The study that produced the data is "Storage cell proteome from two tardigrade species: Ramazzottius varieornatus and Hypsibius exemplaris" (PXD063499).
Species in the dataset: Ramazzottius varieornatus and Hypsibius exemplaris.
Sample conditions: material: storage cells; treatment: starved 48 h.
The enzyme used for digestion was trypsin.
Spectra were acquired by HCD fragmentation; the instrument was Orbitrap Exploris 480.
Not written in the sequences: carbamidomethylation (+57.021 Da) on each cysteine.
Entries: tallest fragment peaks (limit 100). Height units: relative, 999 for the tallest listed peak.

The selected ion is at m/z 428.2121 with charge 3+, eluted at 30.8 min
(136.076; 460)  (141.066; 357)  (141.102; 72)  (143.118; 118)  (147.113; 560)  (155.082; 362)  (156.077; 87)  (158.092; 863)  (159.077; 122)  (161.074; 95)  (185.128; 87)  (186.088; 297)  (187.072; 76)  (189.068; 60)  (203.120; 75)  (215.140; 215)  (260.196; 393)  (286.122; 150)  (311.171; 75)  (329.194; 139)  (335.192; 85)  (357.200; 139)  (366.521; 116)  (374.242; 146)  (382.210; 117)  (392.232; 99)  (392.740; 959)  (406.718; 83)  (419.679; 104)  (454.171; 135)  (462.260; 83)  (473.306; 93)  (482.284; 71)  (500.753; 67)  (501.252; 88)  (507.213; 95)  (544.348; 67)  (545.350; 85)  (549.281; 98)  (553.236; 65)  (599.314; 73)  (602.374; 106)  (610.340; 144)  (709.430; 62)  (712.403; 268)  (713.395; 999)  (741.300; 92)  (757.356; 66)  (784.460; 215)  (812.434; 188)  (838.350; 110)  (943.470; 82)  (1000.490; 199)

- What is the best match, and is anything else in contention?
  NAPGMVGGHSDLK
Confidence: secure

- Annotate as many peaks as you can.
  a2 158.092, y1 147.113, y2 260.196, b2 186.088, y10 1000.490, y8 812.434, internal PGM 286.122, b5-NH3 454.171, y11³⁺ 366.521, y11²⁺ 549.281, y8²⁺ 406.718, y4 462.260, y9 943.470, y5 599.314, y10²⁺ 500.753, b6-NH3 553.236